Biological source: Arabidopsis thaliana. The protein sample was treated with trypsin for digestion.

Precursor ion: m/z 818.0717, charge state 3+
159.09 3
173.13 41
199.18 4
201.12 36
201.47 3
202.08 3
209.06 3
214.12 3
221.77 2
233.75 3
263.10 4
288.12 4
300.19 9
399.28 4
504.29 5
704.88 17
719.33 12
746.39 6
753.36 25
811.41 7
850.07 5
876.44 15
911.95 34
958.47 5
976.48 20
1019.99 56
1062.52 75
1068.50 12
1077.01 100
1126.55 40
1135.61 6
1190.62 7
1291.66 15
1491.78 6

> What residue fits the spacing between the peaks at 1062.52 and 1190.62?
Here the gap is 128.10, a match for lysine (K) with its residue mass of 128.09.

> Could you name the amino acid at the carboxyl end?
The residue is arginine (R).

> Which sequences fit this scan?
SLVNSEAMESLTKPFVAEENTR
Certainty: confident

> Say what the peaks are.
719.33 -> y6; 1062.52 -> y9; 1190.62 -> y10; 1291.66 -> y11; 1491.78 -> y13; 746.39 -> y13^2; 876.44 -> y15^2; 911.95 -> y16^2; 976.48 -> y17^2; 1019.99 -> y18^2; 1077.01 -> y19^2; 1126.55 -> y20^2; 201.12 -> b2; 300.19 -> b3; 1068.50 -> y19-NH3^2; 958.47 -> b18-H2O^2; 173.13 -> a2; 202.08 -> int. NS; 214.12 -> int. VN; 288.12 -> int. SEA

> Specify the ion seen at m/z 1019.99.
The signal at m/z 1019.99 is annotated y18^2: the last 18 residues (SEAMESLTKPFVAEENTR), charge 2+.